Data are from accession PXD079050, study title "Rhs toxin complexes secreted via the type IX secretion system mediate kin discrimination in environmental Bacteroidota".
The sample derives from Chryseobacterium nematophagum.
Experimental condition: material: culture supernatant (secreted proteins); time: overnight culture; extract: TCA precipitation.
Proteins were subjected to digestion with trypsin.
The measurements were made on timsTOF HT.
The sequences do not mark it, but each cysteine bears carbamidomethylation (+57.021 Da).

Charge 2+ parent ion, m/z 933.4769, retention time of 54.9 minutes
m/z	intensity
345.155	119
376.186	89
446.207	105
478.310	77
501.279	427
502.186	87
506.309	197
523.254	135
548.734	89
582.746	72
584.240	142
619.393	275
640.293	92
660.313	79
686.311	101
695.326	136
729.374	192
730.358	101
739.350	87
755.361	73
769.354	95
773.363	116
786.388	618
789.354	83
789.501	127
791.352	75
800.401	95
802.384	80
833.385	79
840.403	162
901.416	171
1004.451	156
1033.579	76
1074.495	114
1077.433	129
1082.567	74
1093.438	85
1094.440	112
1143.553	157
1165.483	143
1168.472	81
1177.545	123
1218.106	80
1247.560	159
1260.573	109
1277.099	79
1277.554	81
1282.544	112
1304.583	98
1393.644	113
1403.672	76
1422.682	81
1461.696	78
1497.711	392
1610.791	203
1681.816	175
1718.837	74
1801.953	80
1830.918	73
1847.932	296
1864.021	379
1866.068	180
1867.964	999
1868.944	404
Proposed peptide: ALALHLGLDEFYFDNK 0.99
Elemental formula: C88H128N20O25
Monoisotopic mass: 1864.9359 Da
Precursor mass error: +1.8 ppm
Share of listed intensity explained: 20%
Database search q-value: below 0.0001
Residues whose order the peaks leave open: A1-L2, G7-L8, D9-E10, D14-K16
Peak identities: 376.186 y3+, 506.309 b5+, 523.254 y4+, 619.393 b6+, 686.311 y5+, 789.501 b8+, 833.385 y6+, 1033.579 b10+, 1247.560 y10+, 1497.711 y12+, 1610.791 y13+, 1681.816 y14+